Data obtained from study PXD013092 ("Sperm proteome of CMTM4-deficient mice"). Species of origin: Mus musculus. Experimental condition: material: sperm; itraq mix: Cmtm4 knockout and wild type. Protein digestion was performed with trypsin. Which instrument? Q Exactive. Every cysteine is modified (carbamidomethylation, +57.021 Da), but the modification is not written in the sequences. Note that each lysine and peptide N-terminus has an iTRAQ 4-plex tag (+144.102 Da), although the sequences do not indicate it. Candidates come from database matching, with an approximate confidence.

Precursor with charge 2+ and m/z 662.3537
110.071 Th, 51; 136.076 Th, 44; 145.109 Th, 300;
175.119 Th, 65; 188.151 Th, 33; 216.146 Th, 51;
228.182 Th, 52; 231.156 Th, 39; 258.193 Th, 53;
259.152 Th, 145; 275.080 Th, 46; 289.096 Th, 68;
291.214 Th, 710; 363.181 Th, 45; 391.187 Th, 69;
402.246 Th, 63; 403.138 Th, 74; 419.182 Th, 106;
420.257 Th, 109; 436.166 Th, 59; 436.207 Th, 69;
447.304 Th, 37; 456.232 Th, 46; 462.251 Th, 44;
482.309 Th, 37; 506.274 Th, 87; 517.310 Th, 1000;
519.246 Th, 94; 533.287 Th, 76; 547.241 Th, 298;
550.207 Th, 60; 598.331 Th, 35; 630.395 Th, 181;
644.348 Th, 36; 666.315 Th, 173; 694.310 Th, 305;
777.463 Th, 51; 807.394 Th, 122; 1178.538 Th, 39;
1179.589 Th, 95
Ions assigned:
291.21	y1 +K
420.26	y2 +E
517.31	y3 +P
630.40	y4 +L
777.46	y5 +F
259.15	b1 +N
419.18	b2 +C
547.24	b3 +Q
694.31	b4 +F
807.39	b5 +L
402.25	y2-H2O
231.16	a1
391.19	a2
519.25	a3
666.32	a4
289.10	internal CQ
436.17	internal CQF
145.11	intact tag
Putative peptide: NCQFLPEK - confident, 99%
Modified residues: only the fixed ones | Chemical formula: C53[13C]6H94N14[15N]2O16S | Intensity explained: 77% | Bond coverage: 7 of 7 | Protein match: Disintegrin and metalloproteinase domain-containing protein 32 (Adam32, Q8K410) | Residues: 444-451 | Taxon: Mus musculus | Precursor neutral mass: 1322.693 Da